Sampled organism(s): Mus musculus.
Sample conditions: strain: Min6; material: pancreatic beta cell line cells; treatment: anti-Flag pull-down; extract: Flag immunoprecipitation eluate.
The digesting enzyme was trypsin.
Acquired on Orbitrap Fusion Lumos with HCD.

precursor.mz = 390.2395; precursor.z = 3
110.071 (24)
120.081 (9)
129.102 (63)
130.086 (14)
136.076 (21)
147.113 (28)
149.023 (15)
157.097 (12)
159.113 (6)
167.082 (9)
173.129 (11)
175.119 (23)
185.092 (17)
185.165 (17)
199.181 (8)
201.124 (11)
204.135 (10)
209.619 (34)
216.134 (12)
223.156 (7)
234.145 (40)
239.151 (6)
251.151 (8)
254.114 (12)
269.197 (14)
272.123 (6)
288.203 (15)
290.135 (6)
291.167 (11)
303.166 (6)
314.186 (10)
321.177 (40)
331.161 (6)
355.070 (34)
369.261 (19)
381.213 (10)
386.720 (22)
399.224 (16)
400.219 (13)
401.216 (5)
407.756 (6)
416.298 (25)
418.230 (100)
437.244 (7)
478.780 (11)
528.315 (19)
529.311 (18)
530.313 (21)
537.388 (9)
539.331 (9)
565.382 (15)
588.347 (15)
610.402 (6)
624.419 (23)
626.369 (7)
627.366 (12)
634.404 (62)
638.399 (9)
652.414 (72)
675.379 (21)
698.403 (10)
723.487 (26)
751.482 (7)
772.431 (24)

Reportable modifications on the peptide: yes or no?
None to report.

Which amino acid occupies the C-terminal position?
Lysine (K).

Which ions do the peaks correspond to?
y4 = 418.23, b6 = 652.41, y1-H2O = 129.10, b6-H2O = 634.40, y3 = 321.18, y2 = 234.15, y4++ = 209.62, y1 = 147.11, a7 = 723.49, a6 = 624.42, b3 = 369.26, y10++ = 528.32, a2 = 185.17, internal PS = 185.09, b5 = 565.38, y1-NH3 = 130.09, y4-H2O = 400.22, y2-H2O = 216.13, internal PS-CO = 157.10, internal PSS-H2O = 254.11, y9++ = 478.78, a5 = 537.39, internal PS-H2O = 167.08, b7 = 751.48, y3-H2O = 303.17, internal PSS = 272.12

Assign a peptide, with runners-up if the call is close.
1. LVRPVSVPSSK (very strong)